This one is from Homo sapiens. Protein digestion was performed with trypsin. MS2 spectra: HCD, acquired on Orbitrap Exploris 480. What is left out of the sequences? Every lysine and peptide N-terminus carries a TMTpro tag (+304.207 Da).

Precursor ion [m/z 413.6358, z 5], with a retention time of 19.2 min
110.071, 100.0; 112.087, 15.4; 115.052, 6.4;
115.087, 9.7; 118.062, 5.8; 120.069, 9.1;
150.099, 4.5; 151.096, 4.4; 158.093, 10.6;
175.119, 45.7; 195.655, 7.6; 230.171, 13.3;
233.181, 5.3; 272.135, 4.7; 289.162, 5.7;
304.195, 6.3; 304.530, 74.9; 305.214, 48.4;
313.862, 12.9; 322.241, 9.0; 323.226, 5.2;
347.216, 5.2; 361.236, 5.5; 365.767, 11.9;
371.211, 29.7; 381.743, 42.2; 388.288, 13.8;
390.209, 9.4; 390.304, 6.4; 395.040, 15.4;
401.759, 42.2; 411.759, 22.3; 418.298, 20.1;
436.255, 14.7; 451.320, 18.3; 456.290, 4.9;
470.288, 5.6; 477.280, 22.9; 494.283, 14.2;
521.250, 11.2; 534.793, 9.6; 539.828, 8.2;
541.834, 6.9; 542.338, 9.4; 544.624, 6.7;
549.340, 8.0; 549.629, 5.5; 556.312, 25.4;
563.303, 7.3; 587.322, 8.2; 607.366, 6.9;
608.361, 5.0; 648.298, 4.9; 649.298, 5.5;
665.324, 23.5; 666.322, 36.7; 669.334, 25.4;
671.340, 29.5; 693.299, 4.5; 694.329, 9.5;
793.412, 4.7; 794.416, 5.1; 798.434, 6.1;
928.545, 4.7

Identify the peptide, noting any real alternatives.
{"IIRDHGDMTNRK": "99%"}

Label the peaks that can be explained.
y1 = 451.320; y3 2+ = 361.236; y4 2+ = 411.759; y5 2+ = 477.280; y6 2+ = 534.793; y7 2+ = 563.303; y11 3+ = 549.629; b1 = 418.298; b4 2+ = 401.759; b5 2+ = 470.288; b5 3+ = 313.862; b7 2+ = 556.312; b7 3+ = 371.211; a1 = 390.304; imm H = 110.071; imm R-NH3 = 112.087; intact tag = 305.214

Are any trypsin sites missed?
Missed cleavage count: 2; located after R3 and R11.

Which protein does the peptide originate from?
Pre-mRNA-processing-splicing factor 8 (PRPF8, Q6P2Q9), residues 69 to 80.

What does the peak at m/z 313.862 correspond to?
mz=313.862; ion=b5 3+; description=the first 5 residues (IIRDH), charge 3+

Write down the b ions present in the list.
b1, b4, b5 and b7.